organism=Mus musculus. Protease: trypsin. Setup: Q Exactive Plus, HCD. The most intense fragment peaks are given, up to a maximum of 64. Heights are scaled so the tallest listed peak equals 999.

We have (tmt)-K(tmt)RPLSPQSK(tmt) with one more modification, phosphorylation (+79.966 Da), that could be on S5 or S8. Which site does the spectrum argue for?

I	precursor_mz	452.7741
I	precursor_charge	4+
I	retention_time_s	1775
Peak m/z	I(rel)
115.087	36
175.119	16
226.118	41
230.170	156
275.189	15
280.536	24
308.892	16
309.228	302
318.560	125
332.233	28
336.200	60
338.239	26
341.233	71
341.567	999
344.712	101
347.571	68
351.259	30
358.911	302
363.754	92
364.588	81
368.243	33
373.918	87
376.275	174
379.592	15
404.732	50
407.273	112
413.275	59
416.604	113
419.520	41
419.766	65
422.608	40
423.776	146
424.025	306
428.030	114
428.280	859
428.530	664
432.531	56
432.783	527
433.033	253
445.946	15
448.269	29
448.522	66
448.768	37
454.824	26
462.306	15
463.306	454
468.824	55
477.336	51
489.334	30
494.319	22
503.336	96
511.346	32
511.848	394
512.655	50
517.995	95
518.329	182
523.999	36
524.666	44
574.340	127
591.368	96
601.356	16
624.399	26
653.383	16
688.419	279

On the basis of y4^2 at 344.712, y2 at 463.306 and y4 at 688.419, the site that fits is S5, not S8. The position is S5, as in (tmt)-K(tmt)RPLS(ph)PQSK(tmt).

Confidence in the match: secure, 99%
Assigned peaks:
m/z 230.17: tag ion
m/z 318.56: b4^3
m/z 336.20: y4-NH3^2
m/z 344.71: y4^2
m/z 363.75: b2-NH3^2
m/z 376.28: y1
m/z 428.28: precursor-H3PO4^4
m/z 428.53: precursor-H3PO4^4+i
m/z 448.27: precursor-H2O^4
m/z 448.52: precursor-NH3^4
m/z 448.77: precursor-NH3^4+i
m/z 463.31: y2
m/z 468.82: b4-NH3^2
m/z 477.34: b4^2
m/z 511.85: b5-H3PO4^2
m/z 574.34: y3-NH3
m/z 591.37: y3
m/z 624.40: b7-H3PO4^2
m/z 688.42: y4